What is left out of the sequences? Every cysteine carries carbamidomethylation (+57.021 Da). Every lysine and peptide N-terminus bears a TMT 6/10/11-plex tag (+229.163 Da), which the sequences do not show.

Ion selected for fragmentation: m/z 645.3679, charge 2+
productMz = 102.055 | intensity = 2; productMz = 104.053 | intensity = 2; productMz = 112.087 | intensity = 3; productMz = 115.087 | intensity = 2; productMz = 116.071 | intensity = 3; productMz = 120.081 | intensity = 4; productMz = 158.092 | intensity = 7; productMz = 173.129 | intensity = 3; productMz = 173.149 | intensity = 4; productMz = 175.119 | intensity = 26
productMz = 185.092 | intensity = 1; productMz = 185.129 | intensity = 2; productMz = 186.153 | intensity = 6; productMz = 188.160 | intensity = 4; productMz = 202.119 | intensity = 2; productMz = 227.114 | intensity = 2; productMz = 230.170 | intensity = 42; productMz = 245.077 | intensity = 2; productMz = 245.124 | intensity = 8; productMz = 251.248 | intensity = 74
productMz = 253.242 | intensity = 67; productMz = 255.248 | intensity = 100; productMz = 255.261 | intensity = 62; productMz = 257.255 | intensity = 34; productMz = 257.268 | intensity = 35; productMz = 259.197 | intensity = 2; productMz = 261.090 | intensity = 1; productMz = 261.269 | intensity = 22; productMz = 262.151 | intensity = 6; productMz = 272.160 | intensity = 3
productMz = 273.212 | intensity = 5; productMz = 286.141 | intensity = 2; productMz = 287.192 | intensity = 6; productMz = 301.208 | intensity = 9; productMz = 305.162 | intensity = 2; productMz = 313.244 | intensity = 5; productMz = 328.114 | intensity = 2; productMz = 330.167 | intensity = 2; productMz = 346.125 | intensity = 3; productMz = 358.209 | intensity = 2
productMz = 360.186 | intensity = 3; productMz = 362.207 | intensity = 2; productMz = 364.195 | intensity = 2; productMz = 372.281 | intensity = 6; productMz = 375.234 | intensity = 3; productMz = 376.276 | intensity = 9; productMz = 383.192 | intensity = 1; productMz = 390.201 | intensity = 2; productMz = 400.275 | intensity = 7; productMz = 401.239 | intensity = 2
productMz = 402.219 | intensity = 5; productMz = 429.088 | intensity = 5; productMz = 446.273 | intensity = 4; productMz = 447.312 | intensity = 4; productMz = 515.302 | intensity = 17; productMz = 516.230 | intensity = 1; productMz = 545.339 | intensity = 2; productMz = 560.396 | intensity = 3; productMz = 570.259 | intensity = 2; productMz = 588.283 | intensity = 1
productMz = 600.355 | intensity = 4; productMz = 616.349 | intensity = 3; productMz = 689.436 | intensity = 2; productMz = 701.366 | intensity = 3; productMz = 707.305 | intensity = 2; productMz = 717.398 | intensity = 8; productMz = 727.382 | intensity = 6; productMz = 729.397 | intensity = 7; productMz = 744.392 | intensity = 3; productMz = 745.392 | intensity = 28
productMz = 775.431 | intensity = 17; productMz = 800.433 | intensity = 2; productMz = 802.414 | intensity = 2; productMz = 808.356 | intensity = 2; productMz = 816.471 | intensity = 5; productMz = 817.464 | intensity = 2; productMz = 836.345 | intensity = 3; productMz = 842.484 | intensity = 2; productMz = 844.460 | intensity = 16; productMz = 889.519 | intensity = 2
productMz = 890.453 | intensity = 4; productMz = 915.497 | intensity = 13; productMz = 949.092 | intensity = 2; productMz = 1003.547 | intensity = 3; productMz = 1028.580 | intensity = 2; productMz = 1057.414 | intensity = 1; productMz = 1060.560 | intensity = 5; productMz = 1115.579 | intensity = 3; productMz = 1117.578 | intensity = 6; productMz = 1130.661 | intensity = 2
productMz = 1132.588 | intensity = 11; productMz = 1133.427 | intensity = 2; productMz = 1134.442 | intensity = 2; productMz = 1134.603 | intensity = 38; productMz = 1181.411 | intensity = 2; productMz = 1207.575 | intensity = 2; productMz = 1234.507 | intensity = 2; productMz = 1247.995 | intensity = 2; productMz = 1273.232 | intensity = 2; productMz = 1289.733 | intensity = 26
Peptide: GLDETVAISR [near certain]
Mods: only the fixed ones
Elemental formula: C52[13C]4H97N14[15N]O19
Precursor error: +1.8 ppm
Bonds covered: 8 of 9
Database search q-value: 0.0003
Neutral mass: 1288.721 Da
Order not fixed by the main ion series: E4-T5
Peak assignments: 102.055 = imm. E | 112.087 = imm. R-NH3 | 158.092 = y(1)-NH3 | 175.119 = y(1) | 230.170 = intact tag | 245.124 = y(2)-NH3 | 259.197 = a(1) | 262.151 = y(2) | 272.160 = internal TVA | 287.192 = b(1) | 328.114 = internal DET-H2O | 330.167 = internal ETV | 346.125 = internal DET | 358.209 = y(3)-NH3 | 372.281 = a(2) | 375.234 = y(3) | 400.275 = b(2) | 446.273 = y(4) | 515.302 = b(3) | 545.339 = y(5) | 717.398 = a(5) | 727.382 = b(5)-H2O | 745.392 = b(5) | 775.431 = y(7) | 816.471 = a(6) | 844.460 = b(6) | 890.453 = y(8) | 915.497 = b(7) | 1003.547 = y(9) | 1028.580 = b(8) | 1289.733 = parent

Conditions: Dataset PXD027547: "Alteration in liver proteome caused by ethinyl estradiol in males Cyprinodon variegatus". Taxon: Cyprinodon variegatus. Recorded for this sample: run type: fraction series; material: liver; sex: male; TMT mix: 5 ethinyl estradiol 100 ng/L pools and 5 solvent control (DMSO) pools; time: 7 days exposure. The sample was digested using trypsin. Instrument for these spectra: LTQ Orbitrap Elite.